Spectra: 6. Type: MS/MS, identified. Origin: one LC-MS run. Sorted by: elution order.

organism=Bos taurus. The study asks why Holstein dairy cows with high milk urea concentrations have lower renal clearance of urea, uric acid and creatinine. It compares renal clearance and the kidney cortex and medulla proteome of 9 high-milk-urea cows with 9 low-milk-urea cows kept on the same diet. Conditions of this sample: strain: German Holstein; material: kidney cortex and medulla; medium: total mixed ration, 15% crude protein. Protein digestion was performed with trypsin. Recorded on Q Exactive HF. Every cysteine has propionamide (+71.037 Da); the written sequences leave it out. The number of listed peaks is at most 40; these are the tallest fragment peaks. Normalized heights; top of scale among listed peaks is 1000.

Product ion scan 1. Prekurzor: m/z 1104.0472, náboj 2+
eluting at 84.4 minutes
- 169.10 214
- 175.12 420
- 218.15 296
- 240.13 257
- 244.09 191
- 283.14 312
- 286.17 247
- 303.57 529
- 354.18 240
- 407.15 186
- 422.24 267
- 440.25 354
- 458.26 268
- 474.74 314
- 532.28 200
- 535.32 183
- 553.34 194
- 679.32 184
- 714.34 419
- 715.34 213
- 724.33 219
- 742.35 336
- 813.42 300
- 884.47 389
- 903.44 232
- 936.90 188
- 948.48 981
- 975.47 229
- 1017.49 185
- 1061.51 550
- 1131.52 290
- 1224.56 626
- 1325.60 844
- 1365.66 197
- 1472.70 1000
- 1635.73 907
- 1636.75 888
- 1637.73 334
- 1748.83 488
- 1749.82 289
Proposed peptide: LATTALYFTYSALEEEIDR as its M+1 isotope [99%]
Formula: C100H152N22O34
Bonds covered: 9 of 18
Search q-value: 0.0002
Assigned peaks: y1+ 175.12, y7+ 903.44, y9+ 1061.51, y10+ 1224.56, y11+ 1325.60, y12+ 1472.70, y13+ 1635.73, y14+ 1748.83, b3+ 286.17, b5+ 458.26, b5-H2O+ 440.25, b6-H2O+ 553.34

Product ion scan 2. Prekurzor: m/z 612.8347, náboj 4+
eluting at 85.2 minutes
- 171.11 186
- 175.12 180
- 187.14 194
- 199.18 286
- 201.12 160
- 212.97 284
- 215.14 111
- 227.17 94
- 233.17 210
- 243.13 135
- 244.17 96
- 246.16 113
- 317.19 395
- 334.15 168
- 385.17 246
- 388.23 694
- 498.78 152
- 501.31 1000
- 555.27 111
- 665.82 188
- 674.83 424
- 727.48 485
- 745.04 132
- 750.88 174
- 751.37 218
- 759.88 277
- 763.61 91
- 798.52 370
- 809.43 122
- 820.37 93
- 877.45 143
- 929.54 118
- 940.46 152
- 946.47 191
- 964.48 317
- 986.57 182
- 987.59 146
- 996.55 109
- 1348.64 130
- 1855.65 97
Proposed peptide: VANTPHAVSSPTADLGMALLLAAAR as its M+1 isotope [99%]
Formula: C106H179N31O33S
Bonds covered: 13 of 24
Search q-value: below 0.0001
Assigned peaks: y1+ 175.12, y2+ 246.16, y3+ 317.19, y4+ 388.23, y5+ 501.31, y7+ 727.48, y8+ 798.52, y10+ 986.57, b2+ 171.11, b9+ 877.45, b10+ 964.48, b14+ 1348.64, b14++ 674.83, b16++ 759.88, b10-H2O+ 946.47, b14-H2O++ 665.82, b16-H2O++ 750.88, b16-NH3++ 751.37, internal LL-CO 199.18, internal LL 227.17, internal PTAD 385.17

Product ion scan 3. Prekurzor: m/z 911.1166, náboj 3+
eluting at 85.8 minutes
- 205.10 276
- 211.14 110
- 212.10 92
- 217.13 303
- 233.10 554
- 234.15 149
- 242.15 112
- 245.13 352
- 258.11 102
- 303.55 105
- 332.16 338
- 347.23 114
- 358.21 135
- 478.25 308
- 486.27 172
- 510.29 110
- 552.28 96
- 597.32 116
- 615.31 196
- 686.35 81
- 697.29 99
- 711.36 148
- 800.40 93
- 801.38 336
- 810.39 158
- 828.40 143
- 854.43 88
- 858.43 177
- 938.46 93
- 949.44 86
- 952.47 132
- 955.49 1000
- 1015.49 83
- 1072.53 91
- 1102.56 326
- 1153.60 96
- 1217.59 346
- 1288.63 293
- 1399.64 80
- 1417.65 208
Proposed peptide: TMVYYGLPFIQEADFPFNSYLSK as its M+1 isotope [85%] / something else [15%]
Formula: C131H184N26O36S
Bonds covered: 15 of 22
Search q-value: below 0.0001
Assigned peaks: y2+ 234.15, y3+ 347.23, y4+ 510.29, y5+ 597.32, y6+ 711.36, y7+ 858.43, y8+ 955.49, y8++ 478.25, y9+ 1102.56, y10+ 1217.59, y11+ 1288.63, y12+ 1417.65, b2+ 233.10, b3+ 332.16, b7+ 828.40, b9+ 1072.53, y8-NH3+ 938.46, y12-H2O+ 1399.64, b6-H2O+ 697.29, b7-H2O+ 810.39, a2+ 205.10, a7+ 800.40, internal LP 211.14, internal PF-CO 217.13, internal IQ 242.15, internal PF 245.13, internal QE 258.11, internal LPF 358.21, internal PFIQ 486.27, internal PFIQE 615.31, internal PFIQEA 686.35

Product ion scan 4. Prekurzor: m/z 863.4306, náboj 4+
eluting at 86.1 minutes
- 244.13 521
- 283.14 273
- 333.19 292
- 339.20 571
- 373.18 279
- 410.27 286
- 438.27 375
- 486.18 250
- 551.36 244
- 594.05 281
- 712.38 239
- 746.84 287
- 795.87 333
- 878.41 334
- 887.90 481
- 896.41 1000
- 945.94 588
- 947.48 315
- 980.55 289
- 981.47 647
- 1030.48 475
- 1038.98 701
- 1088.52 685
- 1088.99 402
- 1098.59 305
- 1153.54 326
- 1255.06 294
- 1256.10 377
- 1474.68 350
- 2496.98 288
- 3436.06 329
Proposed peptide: AATFPLQVLGFEVDAVNSVQFSNHTGYSHWK as its M+1 isotope [90%]
Formula: C159H229N41O46
Bonds covered: 10 of 30
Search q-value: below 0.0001
Assigned peaks: y2+ 333.19, y7+ 878.41, y13++ 795.87, y15++ 896.41, y16++ 945.94, y17++ 981.47, y18++ 1038.98, y19++ 1088.52, y22++ 1255.06, b3+ 244.13, y15-NH3++ 887.90, b4-H2O+ 373.18, b10-H2O+ 980.55, internal PLQ 339.20, internal PLQV 438.27, internal PLQVL 551.36

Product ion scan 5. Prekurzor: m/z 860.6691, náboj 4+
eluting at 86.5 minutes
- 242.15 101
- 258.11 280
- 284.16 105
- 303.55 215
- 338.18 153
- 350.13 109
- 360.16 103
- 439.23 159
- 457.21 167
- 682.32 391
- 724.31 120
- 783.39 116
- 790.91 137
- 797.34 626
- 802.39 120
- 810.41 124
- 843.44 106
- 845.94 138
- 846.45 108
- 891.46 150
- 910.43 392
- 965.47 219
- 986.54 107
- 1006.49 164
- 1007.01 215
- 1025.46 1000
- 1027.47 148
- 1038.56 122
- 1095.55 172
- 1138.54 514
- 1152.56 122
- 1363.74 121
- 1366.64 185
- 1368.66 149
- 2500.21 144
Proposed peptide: AADPVSPLLHELTFQAM[+15.9949]AYDLLDIDQDTYR as its M+2 isotope [85%] / something else [15%]
Formula: C153H233N37O51S
Bonds covered: 11 of 29
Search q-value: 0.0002
Assigned peaks: y2+ 338.18, y3+ 439.23, y5+ 682.32, y6+ 797.34, y7+ 910.43, y8+ 1025.46, y9+ 1138.54, y11+ 1366.64, b3+ 258.11, b15++ 810.41, b16++ 845.94, internal PVS 284.16, internal AYD 350.13

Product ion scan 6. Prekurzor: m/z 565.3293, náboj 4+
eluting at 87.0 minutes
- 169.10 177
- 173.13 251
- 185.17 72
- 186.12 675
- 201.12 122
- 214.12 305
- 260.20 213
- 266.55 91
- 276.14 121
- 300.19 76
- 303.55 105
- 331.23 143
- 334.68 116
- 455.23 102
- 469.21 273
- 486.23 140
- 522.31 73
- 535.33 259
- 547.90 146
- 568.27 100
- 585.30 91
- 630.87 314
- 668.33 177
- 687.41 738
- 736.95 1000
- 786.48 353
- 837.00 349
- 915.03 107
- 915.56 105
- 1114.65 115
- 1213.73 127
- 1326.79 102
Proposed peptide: NVGSAGVTVVIIRDDLLGFALK as its M+1 isotope [99%]
Formula: C102H173N27O30
Bonds covered: 10 of 21
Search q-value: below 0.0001
Assigned peaks: y2+ 260.20, y3+ 331.23, y5+ 535.33, y11++ 630.87, y12++ 687.41, y13++ 736.95, y14++ 786.48, y15++ 837.00, b2+ 214.12, b6+ 486.23, b7+ 585.30, b6-NH3+ 469.21, b7-NH3+ 568.27, b8-H2O+ 668.33, a2+ 186.12, internal VT-CO 173.13, internal VT 201.12, internal GFA 276.14, internal VTV 300.19